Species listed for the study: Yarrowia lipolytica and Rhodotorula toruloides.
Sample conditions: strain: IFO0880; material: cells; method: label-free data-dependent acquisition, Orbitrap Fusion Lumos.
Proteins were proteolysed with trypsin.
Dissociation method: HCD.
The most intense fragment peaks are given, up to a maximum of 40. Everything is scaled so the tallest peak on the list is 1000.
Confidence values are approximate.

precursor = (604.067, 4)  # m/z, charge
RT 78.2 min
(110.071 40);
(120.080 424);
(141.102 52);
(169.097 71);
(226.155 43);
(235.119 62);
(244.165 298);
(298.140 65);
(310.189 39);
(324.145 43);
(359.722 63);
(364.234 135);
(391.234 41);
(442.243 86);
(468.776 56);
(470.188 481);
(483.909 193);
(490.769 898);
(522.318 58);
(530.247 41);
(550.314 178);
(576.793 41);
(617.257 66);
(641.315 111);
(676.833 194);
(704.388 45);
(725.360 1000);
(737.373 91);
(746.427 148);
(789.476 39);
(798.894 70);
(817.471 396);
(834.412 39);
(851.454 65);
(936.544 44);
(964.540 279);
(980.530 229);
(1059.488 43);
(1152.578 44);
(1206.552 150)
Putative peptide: LIHWPVAFPAEGDPHQNLFPK - 99%
Modified residues: none; Molecular formula: C116H165N29O28; Calculated mass: 2412.2379 Da; Explained intensity: 89%; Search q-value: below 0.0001; Neutral mass: 2412.239 Da; Order taken from the database: L1-H3, P5-A7, G12-D13, Q16-L18, P20-K21
Matched peaks:
Imm-H 110.071
Imm-F 120.080
PA-CO internal 141.102
PA internal 169.097
y2-H2O 226.155
PH internal 235.119
y2 244.165
PAE internal 298.140
HW internal 324.145
b3 364.234
y3 391.234
y7²⁺ 442.243
PAEGD internal 470.188
y13³⁺ 483.909
y8²⁺ 490.769
a4 522.318
b4 550.314
y10²⁺ 576.793
y11²⁺ 641.315
y12²⁺ 676.833
y13²⁺ 725.360
PHQNLF internal 737.373
a7 789.476
y14²⁺ 798.894
b7 817.471
b15²⁺ 834.412
a8 936.544
b8 964.540
y8 980.530
y10 1152.578